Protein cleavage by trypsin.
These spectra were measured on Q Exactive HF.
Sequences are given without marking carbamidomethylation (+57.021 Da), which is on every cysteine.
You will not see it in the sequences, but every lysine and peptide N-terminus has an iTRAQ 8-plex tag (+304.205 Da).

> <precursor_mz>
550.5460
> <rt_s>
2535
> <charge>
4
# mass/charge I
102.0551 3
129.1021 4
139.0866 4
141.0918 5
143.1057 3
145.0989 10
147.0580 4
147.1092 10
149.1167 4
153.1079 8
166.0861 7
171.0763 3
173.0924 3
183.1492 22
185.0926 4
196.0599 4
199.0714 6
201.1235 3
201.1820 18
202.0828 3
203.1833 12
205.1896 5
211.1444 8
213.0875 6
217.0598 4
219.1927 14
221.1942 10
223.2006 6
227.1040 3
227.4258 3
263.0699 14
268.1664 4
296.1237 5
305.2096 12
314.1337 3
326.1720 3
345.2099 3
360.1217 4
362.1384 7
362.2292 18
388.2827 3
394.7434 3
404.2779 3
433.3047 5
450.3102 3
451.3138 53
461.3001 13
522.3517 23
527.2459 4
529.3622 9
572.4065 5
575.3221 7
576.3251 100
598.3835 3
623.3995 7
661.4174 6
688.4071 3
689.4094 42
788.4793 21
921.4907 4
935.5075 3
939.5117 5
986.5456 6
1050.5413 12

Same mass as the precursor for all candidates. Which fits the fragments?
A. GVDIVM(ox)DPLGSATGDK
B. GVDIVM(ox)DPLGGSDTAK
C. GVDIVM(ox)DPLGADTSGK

Which one? B, GVDIVM(ox)DPLGGSDTAK. The b and y ions that match come to 10 for A, 12 for B and 10 for C.

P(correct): 99%
Fragment ions:
576.3251: b3
451.3138: y1
689.4094: b4
522.3517: y2
183.1492: internal PL-CO
788.4793: b5
362.2292: b1
263.0699: internal M(ox)D
461.3001: b2
1050.5413: b7
305.2096: tag ion
211.1444: internal PL
623.3995: y3
575.3221: y9^2+
362.1384: internal VM(ox)D
213.0875: internal DP
986.5456: b7-CH4SO
661.4174: a4
939.5117: y7
433.3047: a2
921.4907: y7-H2O
527.2459: internal PLGGSD
360.1217: internal M(ox)DP
268.1664: internal PLG
185.0926: internal DP-CO
326.1720: internal DPL
173.0924: internal TA
202.0828: internal GGS
935.5075: b6